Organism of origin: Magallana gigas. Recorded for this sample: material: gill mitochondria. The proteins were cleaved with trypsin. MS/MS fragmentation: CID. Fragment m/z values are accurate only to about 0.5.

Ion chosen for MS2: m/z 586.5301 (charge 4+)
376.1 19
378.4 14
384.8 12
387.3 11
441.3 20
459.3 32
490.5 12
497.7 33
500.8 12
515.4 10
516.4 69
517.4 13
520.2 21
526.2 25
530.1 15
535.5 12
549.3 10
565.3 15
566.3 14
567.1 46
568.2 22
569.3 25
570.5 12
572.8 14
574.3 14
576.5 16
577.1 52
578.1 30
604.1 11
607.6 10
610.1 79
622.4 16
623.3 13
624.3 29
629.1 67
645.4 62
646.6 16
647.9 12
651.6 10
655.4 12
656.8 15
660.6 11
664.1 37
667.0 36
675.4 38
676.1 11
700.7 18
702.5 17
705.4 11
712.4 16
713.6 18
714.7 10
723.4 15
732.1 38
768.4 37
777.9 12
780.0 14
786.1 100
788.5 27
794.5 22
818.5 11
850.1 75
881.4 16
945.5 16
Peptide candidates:
1) THDEDGILLYHEFQEGGNIR	0.99
Modifications: none
Molecular formula: C102H151N29O35
Error: -0.6 ppm
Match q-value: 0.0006
Order not shown by the fragments: T1-D3, E4-G6, Y10-H11, G17-R20
Explained peaks: b13^2 at 786.1, b15^3 at 610.1, b14^2 at 850.1, y5 at 516.4, b16^3 at 629.1, y6 at 645.4, b14^3 at 567.1, y11^2 at 675.4, y12^2 at 732.1, y17^3 at 664.1, b7 at 768.4, b9^2 at 497.7, y4 at 459.3, y13^2 at 788.5, b8^2 or y4-H2O at 441.3, y6 isotope at 646.6, b8 at 881.4, b12^2 at 712.4, y5 isotope at 517.4, b6 at 655.4, b7^2 at 384.8, b11^2 at 647.9